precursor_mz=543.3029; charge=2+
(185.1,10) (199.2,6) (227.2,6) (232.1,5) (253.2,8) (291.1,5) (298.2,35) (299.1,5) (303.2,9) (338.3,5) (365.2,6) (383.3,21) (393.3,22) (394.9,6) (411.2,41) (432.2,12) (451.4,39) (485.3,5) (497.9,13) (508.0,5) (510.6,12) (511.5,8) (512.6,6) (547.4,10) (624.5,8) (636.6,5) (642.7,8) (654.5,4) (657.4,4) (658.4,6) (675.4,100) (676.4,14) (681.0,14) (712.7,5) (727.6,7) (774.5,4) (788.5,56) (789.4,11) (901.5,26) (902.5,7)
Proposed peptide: ALLIQDEAGR
Probability: 0.99
Modifications: none
Chemical formula: C46H80N14O16
Monoisotopic mass: 1084.5877 Da
Bond coverage: 8 of 9
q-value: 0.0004
Protein: Elongation factor Ts (tsf, Q601Z2)
Protein's organism: Mesomycoplasma hyopneumoniae
Fragment ions: 675.4 = y6+, 788.5 = y7+, 411.2 = b4+, 451.4 = y8++, 298.2 = b3+, 901.5 = y8+, 393.3 = b4-H2O+, 383.3 = a4+, 676.4 = y6+ isotope, 432.2 = y4+, 789.4 = y7+ isotope, 185.1 = b2+, 547.4 = y5+, 303.2 = y3+, 902.5 = y8+ isotope, 658.4 = y6-NH3+, 394.9 = y7++, 338.3 = y6++, 508.0 = y9++, 232.1 = y2+, 657.4 = y6-H2O+, 654.5 = b6+

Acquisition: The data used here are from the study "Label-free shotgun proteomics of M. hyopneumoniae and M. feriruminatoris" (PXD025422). Species listed for the study: Mesomycoplasma hyopneumoniae 232 and Mycoplasma feriruminatoris. Sample details: strain: 232; material: cells; medium: Hayflick medium without glucose with 0.5% sodium pyruvate; time: 48 h growth. Protein cleavage by trypsin. Acquisition details: instrument LTQ Orbitrap Velos, fragmentation CID. Fragment tolerance: 0.5 m/z.